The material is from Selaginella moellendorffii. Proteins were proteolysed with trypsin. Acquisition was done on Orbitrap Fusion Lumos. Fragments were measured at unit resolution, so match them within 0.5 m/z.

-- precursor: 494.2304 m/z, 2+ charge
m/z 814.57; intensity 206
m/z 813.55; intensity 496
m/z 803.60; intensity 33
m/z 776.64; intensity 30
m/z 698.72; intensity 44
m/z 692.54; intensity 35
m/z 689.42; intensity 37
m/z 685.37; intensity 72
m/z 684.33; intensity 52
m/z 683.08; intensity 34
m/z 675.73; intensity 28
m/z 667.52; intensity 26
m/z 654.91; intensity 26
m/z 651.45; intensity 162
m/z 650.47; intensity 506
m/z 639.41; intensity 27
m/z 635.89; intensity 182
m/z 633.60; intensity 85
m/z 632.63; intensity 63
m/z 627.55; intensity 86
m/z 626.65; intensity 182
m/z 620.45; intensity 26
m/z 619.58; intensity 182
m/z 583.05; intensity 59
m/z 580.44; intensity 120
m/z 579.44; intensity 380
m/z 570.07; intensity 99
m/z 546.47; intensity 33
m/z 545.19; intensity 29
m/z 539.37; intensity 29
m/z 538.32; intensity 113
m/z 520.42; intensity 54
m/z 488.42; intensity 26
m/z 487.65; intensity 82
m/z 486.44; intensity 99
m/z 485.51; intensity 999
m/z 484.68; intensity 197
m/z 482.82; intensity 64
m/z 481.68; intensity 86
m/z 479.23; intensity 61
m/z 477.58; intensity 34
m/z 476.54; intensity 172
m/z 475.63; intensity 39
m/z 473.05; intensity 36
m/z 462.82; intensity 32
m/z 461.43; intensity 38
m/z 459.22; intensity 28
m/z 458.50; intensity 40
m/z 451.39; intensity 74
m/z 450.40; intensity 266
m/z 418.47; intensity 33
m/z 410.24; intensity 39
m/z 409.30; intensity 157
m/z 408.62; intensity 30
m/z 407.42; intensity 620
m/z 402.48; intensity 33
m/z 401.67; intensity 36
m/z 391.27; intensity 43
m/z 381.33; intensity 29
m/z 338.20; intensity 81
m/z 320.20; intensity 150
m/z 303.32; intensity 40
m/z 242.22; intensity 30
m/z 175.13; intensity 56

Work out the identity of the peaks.
303.32 is y2 +QR, 450.40 is y3 +F, 579.44 is y4 +E, 650.47 is y5 +A, 813.55 is y6 +Y, 407.42 is y6++, 338.20 is b3 +SSY, 409.30 is b4 +A, 538.32 is b5 +E, 685.37 is b6 +F, 320.20 is b3-H2O, 391.27 is b4-H2O, 520.42 is b5-H2O, 381.33 is a4, 485.51 is prec-H2O++, 410.24 is b4 isotope, 451.39 is y3 isotope, 539.37 is b5 isotope, 580.44 is y4 isotope, 651.45 is y5 isotope, 814.57 is y6 isotope

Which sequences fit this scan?
SSYAEFQR, secure

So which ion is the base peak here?
The m/z 485.51 peak is prec-H2O++, meaning the whole peptide after loss of water.

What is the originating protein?
Trehalase (SELMODRAFT_177119, D8S5R3), residues 554 to 561; it is shared, with other genes numbering 2.